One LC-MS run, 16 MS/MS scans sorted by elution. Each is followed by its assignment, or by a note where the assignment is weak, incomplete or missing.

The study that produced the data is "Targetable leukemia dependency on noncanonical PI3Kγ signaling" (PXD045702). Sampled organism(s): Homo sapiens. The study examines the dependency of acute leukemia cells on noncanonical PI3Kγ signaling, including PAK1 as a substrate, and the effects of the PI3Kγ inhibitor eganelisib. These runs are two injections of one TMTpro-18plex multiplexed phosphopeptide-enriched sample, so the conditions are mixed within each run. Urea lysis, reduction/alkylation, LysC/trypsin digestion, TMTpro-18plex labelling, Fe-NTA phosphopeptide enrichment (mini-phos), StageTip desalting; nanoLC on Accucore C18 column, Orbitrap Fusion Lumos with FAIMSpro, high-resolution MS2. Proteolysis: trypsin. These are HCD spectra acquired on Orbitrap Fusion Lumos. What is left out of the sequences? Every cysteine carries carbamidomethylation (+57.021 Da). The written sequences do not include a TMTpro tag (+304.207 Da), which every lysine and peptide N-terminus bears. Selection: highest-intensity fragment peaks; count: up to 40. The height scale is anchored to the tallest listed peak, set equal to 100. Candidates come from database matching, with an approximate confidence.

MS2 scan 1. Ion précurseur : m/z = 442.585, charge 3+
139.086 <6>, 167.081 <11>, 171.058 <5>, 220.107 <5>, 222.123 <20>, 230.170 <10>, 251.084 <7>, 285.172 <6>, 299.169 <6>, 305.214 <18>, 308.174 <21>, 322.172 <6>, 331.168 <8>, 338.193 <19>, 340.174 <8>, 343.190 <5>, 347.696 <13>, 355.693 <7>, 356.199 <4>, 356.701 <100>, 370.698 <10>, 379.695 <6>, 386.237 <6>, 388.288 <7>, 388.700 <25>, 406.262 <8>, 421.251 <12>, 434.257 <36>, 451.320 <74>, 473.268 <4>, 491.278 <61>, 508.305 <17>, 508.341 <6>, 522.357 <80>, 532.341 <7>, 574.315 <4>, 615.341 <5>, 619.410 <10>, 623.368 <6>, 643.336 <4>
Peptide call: unidentified

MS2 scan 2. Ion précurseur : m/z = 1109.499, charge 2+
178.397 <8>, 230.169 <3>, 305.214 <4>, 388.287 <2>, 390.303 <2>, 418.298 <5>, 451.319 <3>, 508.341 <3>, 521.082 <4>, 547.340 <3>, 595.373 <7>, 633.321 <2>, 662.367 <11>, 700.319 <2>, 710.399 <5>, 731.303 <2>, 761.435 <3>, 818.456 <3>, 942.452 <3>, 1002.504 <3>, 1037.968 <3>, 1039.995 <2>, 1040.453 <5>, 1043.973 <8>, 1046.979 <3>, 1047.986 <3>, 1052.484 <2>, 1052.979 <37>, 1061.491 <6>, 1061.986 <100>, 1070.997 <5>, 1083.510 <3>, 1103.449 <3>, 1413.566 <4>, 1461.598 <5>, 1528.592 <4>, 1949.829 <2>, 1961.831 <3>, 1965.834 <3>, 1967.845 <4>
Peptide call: HAS(+79.97)DASSISGSSNTEEVR
Probability: 30%
Also possible: HASDASS(+79.97)ISGSSNTEEVR [10%]; HASDAS(+79.97)SISGSSNTEEVR [10%]
Too few site-determining ions to place the modification firmly.
Annotated peaks for the first candidate: 305.214 [whole tag]; 633.321 [y5]; 942.452 [b7-H3PO4]; 1040.453 [b7]

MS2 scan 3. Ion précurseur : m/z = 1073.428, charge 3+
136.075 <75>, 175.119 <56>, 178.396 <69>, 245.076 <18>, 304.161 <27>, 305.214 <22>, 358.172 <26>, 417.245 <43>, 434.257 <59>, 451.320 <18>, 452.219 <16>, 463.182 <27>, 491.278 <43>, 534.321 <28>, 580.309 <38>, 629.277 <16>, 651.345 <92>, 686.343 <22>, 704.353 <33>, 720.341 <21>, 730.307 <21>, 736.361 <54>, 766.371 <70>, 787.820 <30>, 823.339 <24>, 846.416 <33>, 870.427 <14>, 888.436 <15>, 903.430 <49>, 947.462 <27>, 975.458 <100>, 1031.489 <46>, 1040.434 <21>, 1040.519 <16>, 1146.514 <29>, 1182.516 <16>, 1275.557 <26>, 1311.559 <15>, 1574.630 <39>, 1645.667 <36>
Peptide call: unassigned

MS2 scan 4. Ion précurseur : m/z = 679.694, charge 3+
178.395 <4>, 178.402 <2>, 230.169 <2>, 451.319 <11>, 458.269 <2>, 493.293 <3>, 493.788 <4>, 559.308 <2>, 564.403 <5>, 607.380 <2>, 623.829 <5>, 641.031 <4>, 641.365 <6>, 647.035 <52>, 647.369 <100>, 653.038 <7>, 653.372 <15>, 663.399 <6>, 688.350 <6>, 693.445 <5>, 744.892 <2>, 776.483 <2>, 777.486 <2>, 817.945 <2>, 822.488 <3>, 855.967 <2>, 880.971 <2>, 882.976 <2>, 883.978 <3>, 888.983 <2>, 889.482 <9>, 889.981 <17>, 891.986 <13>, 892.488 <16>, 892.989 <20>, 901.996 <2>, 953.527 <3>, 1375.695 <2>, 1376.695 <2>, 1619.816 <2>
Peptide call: SRQGS(+79.97)LAMEELK
Probability: 75%
Also possible: S(+79.97)RQGSLAMEELK [20%]
Too few site-determining ions to place the modification firmly.
Annotated peaks for the first candidate: 451.319 [y1]; 458.269 [b6-H3PO4^2]; 493.788 [b7-H3PO4^2]; 559.308 [b8-H3PO4^2]; 564.403 [y2]; 623.829 [b9-H3PO4^2]; 647.035 [precursor-H3PO4^3]; 647.369 [precursor-H3PO4^3 isotope]; 688.350 [b10-H3PO4^2]; 693.445 [y3]; 744.892 [b11-H3PO4^2]; 822.488 [y4]; 953.527 [y5]; 1375.695 [b10-H3PO4]; 1376.695 [b10-H3PO4 isotope]

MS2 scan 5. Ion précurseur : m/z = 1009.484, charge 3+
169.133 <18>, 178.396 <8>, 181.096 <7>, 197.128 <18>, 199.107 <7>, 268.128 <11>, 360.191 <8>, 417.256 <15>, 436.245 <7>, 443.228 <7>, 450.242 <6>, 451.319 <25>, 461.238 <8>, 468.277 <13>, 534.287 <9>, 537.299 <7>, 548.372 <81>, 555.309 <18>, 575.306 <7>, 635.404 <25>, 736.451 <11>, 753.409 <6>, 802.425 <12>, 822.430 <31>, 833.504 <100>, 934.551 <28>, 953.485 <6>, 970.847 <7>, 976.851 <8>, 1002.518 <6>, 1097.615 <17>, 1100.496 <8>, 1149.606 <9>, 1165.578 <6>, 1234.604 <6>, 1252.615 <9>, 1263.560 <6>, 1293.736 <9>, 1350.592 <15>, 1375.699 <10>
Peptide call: YSPTS(+79.97)PTYS(+79.97)PTSPVYTPTSPK
Probability: 45%
Also possible: YSPTS(+79.97)PT(+79.97)YSPTSPVYTPTSPK [40%]; YSPTS(+79.97)PTYSPTS(+79.97)PVYTPTSPK [10%]
Too few site-determining ions to place the modification firmly.
Annotated peaks for the first candidate: 169.133 [internal PV-CO]; 181.096 [internal PT-H2O]; 197.128 [internal PV]; 199.107 [internal PT]; 360.191 [internal PVY]; 417.256 [y5^2]; 451.319 [y1]; 461.238 [internal PVYT]; 468.277 [b1]; 537.299 [b2-H2O]; 548.372 [y2]; 555.309 [b2]; 635.404 [y3]; 736.451 [y4]; 753.409 [b4]; 822.430 [b5-H3PO4]; 833.504 [y5]; 934.551 [y6]; 1097.615 [y7]; 1100.496 [b7-H2O]; 1263.560 [b8-H2O]; 1293.736 [y9]; 1350.592 [b9-H3PO4]

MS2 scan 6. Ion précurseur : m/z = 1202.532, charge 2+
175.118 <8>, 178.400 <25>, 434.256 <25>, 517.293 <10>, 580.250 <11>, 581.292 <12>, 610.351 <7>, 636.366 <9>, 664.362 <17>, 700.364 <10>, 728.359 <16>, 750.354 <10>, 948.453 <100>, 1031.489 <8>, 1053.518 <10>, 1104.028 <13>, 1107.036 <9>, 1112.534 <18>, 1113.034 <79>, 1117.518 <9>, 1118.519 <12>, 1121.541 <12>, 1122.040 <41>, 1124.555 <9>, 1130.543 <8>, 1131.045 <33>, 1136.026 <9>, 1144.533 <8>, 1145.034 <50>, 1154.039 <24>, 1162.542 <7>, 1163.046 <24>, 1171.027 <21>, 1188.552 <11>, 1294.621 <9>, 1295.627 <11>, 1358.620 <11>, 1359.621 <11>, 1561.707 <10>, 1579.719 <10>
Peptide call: EM(+15.99)FPYEAST(+79.97)PTGISASCR
Probability: 90%
Also possible: EM(+15.99)FPYEAS(+79.97)TPTGISASCR [5%]
Too few site-determining ions to place the modification firmly.
Calculated monoisotopic mass: 2403.0449 Da | Cleavages seen: 9 of 17
Annotated peaks for the first candidate: 175.118 [y1]; 434.256 [b1]; 517.293 [b2-CH4SO]; 580.250 [y5]; 581.292 [b2]; 664.362 [b3-CH4SO]; 700.364 [a3]; 728.359 [b3]; 750.354 [y7]; 948.453 [y9]; 1031.489 [y10-H3PO4]; 1053.518 [b6-CH4SO]; 1117.518 [b6]; 1118.519 [y11-H3PO4]; 1124.555 [b7-CH4SO]; 1188.552 [b7]; 1358.620 [b9-H3PO4]; 1359.621 [b9-H3PO4 isotope]

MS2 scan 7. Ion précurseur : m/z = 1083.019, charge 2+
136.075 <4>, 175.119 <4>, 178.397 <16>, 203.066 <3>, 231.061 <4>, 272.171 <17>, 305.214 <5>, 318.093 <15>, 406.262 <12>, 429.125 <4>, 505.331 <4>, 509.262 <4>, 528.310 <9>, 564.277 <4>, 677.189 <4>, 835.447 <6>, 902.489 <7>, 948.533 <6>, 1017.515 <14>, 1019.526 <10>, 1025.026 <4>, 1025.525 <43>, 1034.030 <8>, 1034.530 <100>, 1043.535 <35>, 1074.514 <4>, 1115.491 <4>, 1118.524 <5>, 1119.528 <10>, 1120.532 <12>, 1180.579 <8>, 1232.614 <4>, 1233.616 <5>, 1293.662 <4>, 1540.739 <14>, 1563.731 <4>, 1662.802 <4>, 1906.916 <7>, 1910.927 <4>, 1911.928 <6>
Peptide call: TVSSSS(+79.97)LPSLEEYEPR
Probability: 35%
Also possible: TVSS(+79.97)SSLPSLEEYEPR [20%]; TVS(+79.97)SSSLPSLEEYEPR [15%]; TVSSS(+79.97)SLPSLEEYEPR [15%]
Too few site-determining ions to place the modification firmly.
Annotated peaks for the first candidate: 136.075 [imm Y]; 175.119 [y1]; 272.171 [y2]; 305.214 [whole tag]; 406.262 [b1]; 505.331 [b2]; 564.277 [y4]; 835.447 [b6-H3PO4]; 948.533 [b7-H3PO4]; 1034.030 [precursor-H3PO4^2]; 1074.514 [precursor-NH3^2]; 1119.528 [y9]; 1120.532 [y9 isotope]; 1232.614 [y10]; 1233.616 [y10 isotope]

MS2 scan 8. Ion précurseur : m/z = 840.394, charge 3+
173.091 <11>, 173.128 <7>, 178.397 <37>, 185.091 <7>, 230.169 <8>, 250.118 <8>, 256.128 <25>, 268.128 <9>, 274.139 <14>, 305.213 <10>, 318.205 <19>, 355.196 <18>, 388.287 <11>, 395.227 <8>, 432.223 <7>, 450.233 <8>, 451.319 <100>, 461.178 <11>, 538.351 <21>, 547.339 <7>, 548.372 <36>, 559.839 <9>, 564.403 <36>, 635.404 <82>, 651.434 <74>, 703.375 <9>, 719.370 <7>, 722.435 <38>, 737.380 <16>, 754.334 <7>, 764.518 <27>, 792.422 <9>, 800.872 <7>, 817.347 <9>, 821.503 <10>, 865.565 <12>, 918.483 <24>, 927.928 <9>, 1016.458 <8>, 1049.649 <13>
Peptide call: unknown

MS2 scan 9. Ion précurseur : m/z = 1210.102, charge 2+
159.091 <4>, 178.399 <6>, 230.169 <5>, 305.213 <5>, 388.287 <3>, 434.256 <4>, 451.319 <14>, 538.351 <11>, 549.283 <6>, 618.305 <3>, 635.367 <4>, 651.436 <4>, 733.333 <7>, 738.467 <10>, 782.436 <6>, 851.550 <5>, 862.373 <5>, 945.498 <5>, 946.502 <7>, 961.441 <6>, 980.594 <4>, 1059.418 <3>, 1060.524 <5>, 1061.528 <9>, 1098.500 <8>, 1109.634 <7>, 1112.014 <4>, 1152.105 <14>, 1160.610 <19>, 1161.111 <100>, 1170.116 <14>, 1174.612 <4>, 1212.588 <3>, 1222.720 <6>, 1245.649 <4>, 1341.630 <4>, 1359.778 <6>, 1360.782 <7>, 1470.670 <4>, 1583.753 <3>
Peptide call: not identified

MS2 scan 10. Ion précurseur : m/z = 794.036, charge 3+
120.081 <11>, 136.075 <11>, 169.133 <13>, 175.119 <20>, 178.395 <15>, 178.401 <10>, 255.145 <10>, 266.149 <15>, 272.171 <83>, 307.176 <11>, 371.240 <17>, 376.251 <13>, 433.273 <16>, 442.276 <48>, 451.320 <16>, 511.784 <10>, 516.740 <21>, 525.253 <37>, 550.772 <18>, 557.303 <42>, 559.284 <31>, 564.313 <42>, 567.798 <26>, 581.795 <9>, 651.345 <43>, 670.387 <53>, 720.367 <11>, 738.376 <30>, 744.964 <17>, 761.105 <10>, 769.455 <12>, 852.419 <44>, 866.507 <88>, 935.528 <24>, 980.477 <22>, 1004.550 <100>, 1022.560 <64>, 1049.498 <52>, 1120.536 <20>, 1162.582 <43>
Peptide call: AGMSSNQS(+79.97)ISS(+79.97)PVLDAVPR
Probability: 98%
Calculated monoisotopic mass: 2379.0867 Da | Cleavages seen: 16 of 18
Annotated peaks: 175.119 [y1]; 255.145 [y2-NH3]; 272.171 [y2]; 371.240 [y3]; 376.251 [b1]; 433.273 [b2]; 442.276 [y4]; 511.784 [y10-H3PO4^2]; 557.303 [y5]; 564.313 [b3]; 651.345 [b4]; 670.387 [y6]; 720.367 [b5-H2O]; 738.376 [b5]; 769.455 [y7]; 852.419 [b6]; 866.507 [y8]; 935.528 [y9-H3PO4]; 980.477 [b7]; 1022.560 [y10-H3PO4]; 1049.498 [b8-H3PO4]; 1120.536 [y10]; 1162.582 [b9-H3PO4]

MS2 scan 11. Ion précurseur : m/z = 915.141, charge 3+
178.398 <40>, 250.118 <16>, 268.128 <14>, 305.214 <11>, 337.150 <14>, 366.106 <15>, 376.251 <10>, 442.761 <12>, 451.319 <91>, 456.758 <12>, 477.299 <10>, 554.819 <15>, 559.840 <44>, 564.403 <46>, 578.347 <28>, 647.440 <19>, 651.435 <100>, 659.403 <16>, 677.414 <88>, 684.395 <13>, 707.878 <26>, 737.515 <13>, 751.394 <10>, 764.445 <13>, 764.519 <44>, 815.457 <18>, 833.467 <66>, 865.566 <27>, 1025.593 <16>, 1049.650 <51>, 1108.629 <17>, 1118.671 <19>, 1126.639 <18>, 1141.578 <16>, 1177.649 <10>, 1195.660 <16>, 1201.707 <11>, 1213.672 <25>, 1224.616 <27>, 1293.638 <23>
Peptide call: TATVSS(+79.97)PLTSPTS(+79.97)PSTLSLK
Probability: 95%
Calculated monoisotopic mass: 2742.3991 Da | Cleavages seen: 13 of 19
Annotated peaks: 305.214 [whole tag]; 366.106 [internal PTS(+79.97)]; 451.319 [y1]; 477.299 [b2]; 559.840 [y8-H3PO4^2]; 564.403 [y2]; 578.347 [b3]; 651.435 [y3]; 659.403 [b4-H2O]; 677.414 [b4]; 707.878 [y10^2]; 751.394 [y11^2]; 764.445 [b5]; 764.519 [y4]; 833.467 [b6-H3PO4]; 865.566 [y5]; 1049.650 [y7]; 1118.671 [y8-H3PO4]; 1141.578 [b8]; 1224.616 [b9-H2O]

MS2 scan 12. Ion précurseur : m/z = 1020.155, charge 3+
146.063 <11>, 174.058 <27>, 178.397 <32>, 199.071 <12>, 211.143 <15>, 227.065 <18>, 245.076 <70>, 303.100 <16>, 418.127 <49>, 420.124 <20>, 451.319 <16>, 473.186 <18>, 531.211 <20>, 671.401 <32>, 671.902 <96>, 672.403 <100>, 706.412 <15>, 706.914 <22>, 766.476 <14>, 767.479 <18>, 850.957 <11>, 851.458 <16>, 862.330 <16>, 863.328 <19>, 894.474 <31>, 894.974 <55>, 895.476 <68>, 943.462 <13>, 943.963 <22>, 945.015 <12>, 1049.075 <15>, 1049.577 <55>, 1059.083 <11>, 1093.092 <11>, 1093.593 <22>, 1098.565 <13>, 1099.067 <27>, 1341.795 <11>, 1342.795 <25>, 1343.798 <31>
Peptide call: no peptide assigned

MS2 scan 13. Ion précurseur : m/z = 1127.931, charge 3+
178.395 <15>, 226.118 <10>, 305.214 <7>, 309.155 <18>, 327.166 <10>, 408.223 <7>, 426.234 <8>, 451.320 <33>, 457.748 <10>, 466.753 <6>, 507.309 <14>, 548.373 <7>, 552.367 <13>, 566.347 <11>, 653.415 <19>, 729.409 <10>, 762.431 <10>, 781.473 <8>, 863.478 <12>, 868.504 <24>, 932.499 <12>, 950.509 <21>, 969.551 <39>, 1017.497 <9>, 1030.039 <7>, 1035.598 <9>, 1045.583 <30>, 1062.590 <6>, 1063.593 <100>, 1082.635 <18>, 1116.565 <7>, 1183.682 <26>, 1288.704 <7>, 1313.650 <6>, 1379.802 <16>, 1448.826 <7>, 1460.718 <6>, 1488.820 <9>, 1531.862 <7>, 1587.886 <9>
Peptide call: TTPSATSLPQTVVM(+15.99)TS(+79.97)PVTLTSQTTK
Probability: 98%
Calculated monoisotopic mass: 3380.7647 Da | Cleavages seen: 17 of 25
Annotated peaks: 226.118 [internal PQ]; 305.214 [whole tag]; 309.155 [internal PQT-H2O]; 327.166 [internal PQT]; 426.234 [internal SLPQ]; 451.320 [y1]; 507.309 [b2]; 552.367 [y2]; 653.415 [y3]; 762.431 [b5]; 781.473 [y4]; 863.478 [b6]; 868.504 [y5]; 932.499 [b7-H2O]; 950.509 [b7]; 969.551 [y6]; 1035.598 [a8]; 1045.583 [b8-H2O]; 1063.593 [b8]; 1082.635 [y7]; 1183.682 [y8]; 1288.704 [b10]; 1379.802 [y10]; 1448.826 [y11-H3PO4]; 1488.820 [b12]; 1587.886 [b13]

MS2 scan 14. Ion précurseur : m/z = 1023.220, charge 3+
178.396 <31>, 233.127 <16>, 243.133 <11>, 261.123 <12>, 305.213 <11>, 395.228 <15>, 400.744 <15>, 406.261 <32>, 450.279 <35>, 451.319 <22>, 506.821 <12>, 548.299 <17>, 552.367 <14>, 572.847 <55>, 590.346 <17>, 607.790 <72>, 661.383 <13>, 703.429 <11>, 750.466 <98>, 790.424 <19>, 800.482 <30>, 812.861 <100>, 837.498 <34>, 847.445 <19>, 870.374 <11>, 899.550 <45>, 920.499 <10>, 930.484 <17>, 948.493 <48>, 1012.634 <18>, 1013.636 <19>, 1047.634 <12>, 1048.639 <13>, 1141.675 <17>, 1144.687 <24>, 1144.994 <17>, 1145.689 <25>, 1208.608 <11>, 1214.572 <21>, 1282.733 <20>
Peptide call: TPSPLVLEGTIEQSS(+79.97)PPLSPTTK
Probability: 55%
Also possible: TPSPLVLEGT(+79.97)IEQSSPPLSPTTK [20%]; TPSPLVLEGTIEQS(+79.97)SPPLSPTTK [20%]
Too few site-determining ions to place the modification firmly.
Annotated peaks for the first candidate: 243.133 [internal LE]; 305.213 [whole tag]; 395.228 [internal PSPL]; 406.261 [b1]; 451.319 [y1]; 552.367 [y2]; 572.847 [y8^2]; 590.346 [b3]; 750.466 [y4]; 800.482 [b5]; 837.498 [y5]; 899.550 [b6]; 1012.634 [b7]; 1013.636 [b7 isotope]; 1047.634 [y7]; 1048.639 [y7 isotope]; 1141.675 [b8]; 1144.687 [y8]; 1145.689 [y8 isotope]

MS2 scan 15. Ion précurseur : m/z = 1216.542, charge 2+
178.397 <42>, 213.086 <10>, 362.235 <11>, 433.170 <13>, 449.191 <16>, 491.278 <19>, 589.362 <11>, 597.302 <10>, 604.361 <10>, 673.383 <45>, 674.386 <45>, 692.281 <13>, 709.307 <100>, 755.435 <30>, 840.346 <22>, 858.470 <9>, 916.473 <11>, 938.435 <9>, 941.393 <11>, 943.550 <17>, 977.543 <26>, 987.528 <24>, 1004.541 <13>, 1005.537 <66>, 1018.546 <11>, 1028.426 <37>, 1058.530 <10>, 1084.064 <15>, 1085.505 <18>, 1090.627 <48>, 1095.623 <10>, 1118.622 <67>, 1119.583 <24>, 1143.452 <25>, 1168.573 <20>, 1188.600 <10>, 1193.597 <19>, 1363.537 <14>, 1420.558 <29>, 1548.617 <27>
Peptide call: no reliable match

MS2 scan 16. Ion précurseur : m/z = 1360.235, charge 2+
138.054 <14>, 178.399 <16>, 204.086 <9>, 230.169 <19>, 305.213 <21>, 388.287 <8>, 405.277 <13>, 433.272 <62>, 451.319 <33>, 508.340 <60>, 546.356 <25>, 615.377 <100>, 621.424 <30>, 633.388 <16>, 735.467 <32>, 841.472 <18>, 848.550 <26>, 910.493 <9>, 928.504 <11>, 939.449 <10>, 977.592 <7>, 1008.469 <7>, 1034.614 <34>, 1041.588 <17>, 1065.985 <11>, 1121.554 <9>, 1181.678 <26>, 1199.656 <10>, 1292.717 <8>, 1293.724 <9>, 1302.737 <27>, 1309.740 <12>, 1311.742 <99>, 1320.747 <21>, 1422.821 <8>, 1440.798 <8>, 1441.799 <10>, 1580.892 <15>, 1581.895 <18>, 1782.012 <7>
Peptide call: QLS(+79.97)PESLGTLQFGELNLGK
Probability: 99%
Calculated monoisotopic mass: 2718.4490 Da | Cleavages seen: 14 of 18
Annotated peaks: 305.213 [whole tag]; 405.277 [a1]; 433.272 [b1]; 451.319 [y1]; 508.340 [y2]; 546.356 [b2]; 615.377 [b3-H3PO4]; 621.424 [y3]; 735.467 [y4]; 841.472 [b5-H3PO4]; 848.550 [y5]; 928.504 [b6-H3PO4]; 939.449 [b5]; 977.592 [y6]; 1008.469 [b6-H2O]; 1034.614 [y7]; 1041.588 [b7-H3PO4]; 1121.554 [b7-H2O]; 1181.678 [y8]; 1199.656 [b9-H3PO4]; 1292.717 [y9-NH3]; 1293.724 [y9-NH3 isotope]; 1309.740 [y9]; 1422.821 [y10]; 1440.798 [b11-H3PO4]; 1441.799 [b11-H3PO4 isotope]; 1580.892 [y12]; 1581.895 [y12 isotope]